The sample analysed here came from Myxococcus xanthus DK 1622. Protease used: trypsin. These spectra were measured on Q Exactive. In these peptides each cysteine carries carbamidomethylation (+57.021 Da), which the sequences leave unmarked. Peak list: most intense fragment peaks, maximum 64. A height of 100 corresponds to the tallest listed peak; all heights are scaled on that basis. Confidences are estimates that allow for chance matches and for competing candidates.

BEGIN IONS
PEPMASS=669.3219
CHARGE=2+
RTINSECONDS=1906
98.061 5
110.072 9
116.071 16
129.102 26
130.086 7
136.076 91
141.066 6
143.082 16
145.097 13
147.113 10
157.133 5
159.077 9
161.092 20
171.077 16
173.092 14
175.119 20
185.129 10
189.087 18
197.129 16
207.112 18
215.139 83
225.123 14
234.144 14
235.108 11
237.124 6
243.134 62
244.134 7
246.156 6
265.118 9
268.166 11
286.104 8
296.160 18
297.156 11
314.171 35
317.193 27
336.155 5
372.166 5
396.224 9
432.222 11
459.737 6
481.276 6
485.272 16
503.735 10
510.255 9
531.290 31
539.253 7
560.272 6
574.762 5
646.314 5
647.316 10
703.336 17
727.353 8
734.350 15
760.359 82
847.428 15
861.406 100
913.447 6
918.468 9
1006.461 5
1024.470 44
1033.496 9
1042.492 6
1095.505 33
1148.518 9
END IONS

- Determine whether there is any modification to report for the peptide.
  Modifications to report: none.

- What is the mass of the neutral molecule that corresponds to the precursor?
  With 1.00728 as the proton mass, (m/z − 1.00728) × 2 = 1336.629 Da.

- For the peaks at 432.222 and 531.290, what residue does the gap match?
  Spacing 99.068 -> valine (V), residue mass 99.068.

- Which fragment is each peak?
  136.08 is immonium Y | 141.07 is int(TG-H2O) | 143.08 is int(AA) | 157.13 is int(LA-CO) | 159.08 is int(TG) | 175.12 is y1 | 185.13 is int(LA) | 207.11 is int(AY-CO) | 215.14 is a2 | 225.12 is b2-H2O | 235.11 is int(AY) | 237.12 is int(YT-CO) | 243.13 is b2 | 246.16 is y2 | 265.12 is int(YT) | 296.16 is b3-H2O | 314.17 is b3 | 317.19 is y3 | 336.16 is int(AYT) | 372.17 is y8-NH3++ | 432.22 is y4 | 503.74 is y10-H2O++ | 531.29 is y5 | 539.25 is y11-H2O++ | 560.27 is b5-H2O | 646.31 is y6 | 703.34 is y7 | 760.36 is y8 | 861.41 is y9 | 1006.46 is y10-H2O | 1024.47 is y10 | 1095.51 is y11

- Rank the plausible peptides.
  ELAYTGGDVDAAR (0.99)

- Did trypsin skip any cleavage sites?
  The peptide contains none.

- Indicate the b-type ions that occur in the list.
  b2 and b3.

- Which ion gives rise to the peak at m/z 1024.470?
  m/z 1024.470 is y10: the last 10 residues (YTGGDVDAAR), charge 1+.

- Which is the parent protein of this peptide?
  Enoyl-CoA hydratase/isomerase family protein (MXAN_5841, Q1D045), residues 174 to 186.